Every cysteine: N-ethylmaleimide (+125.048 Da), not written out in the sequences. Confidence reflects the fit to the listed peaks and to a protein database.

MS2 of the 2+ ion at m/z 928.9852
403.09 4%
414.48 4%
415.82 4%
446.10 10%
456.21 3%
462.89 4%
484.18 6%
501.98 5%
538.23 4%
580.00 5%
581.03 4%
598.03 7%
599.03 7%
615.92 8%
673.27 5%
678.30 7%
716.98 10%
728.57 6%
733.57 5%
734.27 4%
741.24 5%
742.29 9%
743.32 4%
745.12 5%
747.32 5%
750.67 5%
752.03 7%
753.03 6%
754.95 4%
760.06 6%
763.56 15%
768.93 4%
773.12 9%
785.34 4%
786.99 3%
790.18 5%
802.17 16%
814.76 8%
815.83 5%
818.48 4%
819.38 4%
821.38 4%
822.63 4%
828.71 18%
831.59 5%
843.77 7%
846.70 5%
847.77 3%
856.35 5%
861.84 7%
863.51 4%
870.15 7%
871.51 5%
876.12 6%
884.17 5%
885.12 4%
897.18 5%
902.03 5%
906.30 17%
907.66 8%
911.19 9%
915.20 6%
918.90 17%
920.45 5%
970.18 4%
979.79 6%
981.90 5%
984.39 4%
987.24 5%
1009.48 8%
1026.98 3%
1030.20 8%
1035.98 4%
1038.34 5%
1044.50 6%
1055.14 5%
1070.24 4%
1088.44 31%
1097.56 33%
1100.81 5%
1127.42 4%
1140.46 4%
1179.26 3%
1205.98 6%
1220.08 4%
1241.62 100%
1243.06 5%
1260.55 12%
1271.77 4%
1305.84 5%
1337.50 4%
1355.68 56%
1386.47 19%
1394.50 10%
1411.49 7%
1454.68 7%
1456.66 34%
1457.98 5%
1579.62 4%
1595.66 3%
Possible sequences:
#1 SLSDVNPNDIENISVLK (confidence 0.99)
Elemental formula: C79H133N21O30 | Monoisotopic mass: 1855.9527 Da | Explained intensity: 33% | Backbone bonds with an ion: 7 of 16 | Observed mass: 1855.956 Da
Peak labels: 403.09 b4, 446.10 y4, 484.18 b5-H2O, 501.98 b5, 598.03 b6-H2O, 615.92 b6, 673.27 y6, 802.17 y7, 828.71 y15^2, 1038.34 b10-NH3, 1127.42 y10-NH3, 1241.62 y11, 1337.50 y12-H2O, 1355.68 y12, 1394.50 b13-NH3, 1411.49 b13, 1454.68 y13, 1579.62 b15-H2O

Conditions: The protease here was trypsin. The spectra come from Orbitrap Fusion Lumos, and fragmentation was by CID. The fragment scans are low resolution (about ±0.5 m/z).